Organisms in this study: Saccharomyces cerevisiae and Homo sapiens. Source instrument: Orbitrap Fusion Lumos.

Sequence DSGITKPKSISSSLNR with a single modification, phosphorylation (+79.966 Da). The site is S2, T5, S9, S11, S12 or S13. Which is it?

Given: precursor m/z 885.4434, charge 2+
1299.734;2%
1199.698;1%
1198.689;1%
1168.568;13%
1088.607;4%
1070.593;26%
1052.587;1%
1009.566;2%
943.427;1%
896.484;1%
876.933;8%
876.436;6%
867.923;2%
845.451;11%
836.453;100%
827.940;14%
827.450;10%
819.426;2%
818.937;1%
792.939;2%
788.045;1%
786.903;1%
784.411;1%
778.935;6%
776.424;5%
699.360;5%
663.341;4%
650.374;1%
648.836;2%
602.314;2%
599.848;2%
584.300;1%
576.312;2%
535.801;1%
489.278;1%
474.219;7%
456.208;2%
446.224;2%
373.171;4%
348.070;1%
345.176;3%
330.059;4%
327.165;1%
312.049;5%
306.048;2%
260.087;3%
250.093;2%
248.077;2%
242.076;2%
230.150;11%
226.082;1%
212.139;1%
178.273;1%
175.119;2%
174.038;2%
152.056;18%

The modification lies on S9, hence DSGITKPKS[Phospho]ISSSLNR. Looking at y6+ at 663.341 and y7+ at 776.424, the match is with S9, not with S11. S9 fits y5+ at 576.312, y6+ at 663.341 and y7+ at 776.424; the alternative, S12, fails to. The ions b5+ at 474.219, y11++ at 648.836 and y10+ at 1168.568 fit S9 and not T5.

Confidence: very strong
Peak labels:
175.119 → y1+
212.139 → int(TK-H2O)
230.150 → int(TK)
242.076 → b3-H2O+
260.087 → b3+
345.176 → a4+
373.171 → b4+
446.224 → a5+
456.208 → b5-H2O+
474.219 → b5+
489.278 → y4+
535.801 → y10-H3PO4++
576.312 → y5+
584.300 → b6-H2O+
599.848 → y11-H3PO4++
602.314 → b6+
648.836 → y11++
650.374 → y12-H3PO4++
663.341 → y6+
699.360 → b7+
776.424 → y7+
778.935 → y15-H3PO4++
784.411 → y14++
836.453 → precursor-H3PO4++
845.451 → y8-H3PO4+
876.436 → precursor-H2O++
876.933 → precursor-NH3++
896.484 → b9-H3PO4+
943.427 → y8+
1009.566 → b10-H3PO4+
1070.593 → y10-H3PO4+
1168.568 → y10+
1198.689 → y11-H3PO4+
1199.698 → y11-H3PO4+ isotope
1299.734 → y12-H3PO4+